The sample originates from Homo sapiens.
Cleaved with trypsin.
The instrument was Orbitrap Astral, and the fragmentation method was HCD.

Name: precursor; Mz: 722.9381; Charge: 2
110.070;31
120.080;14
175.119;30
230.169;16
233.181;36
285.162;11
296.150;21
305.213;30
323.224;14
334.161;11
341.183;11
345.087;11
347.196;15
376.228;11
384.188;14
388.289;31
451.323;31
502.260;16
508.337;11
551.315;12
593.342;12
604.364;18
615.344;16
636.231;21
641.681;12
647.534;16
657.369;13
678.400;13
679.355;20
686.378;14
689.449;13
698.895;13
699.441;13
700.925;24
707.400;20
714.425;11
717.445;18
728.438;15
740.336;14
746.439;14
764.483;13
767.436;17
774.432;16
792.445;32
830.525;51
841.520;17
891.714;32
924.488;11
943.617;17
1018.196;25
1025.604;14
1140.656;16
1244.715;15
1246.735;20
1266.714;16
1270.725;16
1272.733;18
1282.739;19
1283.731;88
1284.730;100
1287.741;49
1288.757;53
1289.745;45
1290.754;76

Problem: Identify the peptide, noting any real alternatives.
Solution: [TMTpro]-PTTILLTPER
Estimated confidence: very strong, 99%
Lower-ranked matches: none found

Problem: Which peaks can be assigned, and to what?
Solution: 830.525 = b5; 305.213 = tag ion; 175.119 = y1; 604.364 = b3; 717.445 = b4; 841.520 = y7; 943.617 = b6; 615.344 = y5; 502.260 = y4; 728.438 = y6; 384.188 = y3-NH3; 1025.604 = y9-H2O; 689.449 = a4; 699.441 = b4-H2O; 714.425 = p-NH3++

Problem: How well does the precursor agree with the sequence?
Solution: Calculated m/z: 722.9384; error: -0.4 ppm.